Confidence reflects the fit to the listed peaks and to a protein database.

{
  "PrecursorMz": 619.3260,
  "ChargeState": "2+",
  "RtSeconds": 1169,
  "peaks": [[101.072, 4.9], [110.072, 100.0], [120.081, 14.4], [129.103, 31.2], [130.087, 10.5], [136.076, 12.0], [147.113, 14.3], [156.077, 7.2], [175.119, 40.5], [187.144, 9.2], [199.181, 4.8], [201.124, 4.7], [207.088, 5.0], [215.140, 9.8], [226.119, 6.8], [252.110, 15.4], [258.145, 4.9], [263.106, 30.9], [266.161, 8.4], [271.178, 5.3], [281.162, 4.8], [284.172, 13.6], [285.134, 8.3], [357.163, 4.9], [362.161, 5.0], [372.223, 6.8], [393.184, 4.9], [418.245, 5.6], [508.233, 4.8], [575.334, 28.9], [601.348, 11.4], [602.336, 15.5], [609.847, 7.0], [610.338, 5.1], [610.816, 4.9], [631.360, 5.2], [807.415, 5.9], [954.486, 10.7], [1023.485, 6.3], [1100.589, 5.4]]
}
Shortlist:
  HNQQVSLFHK - almost certain, 99%
Mods: none
Monoisotopic mass: 1236.6364 Da
Precursor mass error: +0.9 ppm
Share of listed intensity explained: 53%
Bond coverage: 7 of 9
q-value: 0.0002
Interpreted peaks: imm(Q) = 101.072 | imm(H) = 110.072 | imm(F) = 120.081 | y1-H2O = 129.103 | y1-NH3 = 130.087 | y1 = 147.113 | internal-SL = 201.124 | b2 = 252.110 | y2-H2O = 266.161 | y2 = 284.172 | internal-FH = 285.134 | b3-H2O = 362.161 | b4 = 508.233 | parent-NH3²⁺ = 610.816 | y5 = 631.360 | b7 = 807.415 | b8 = 954.486 | y9 = 1100.589

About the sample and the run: Proteins were cut into peptides with trypsin. Instrument of acquisition: Q Exactive.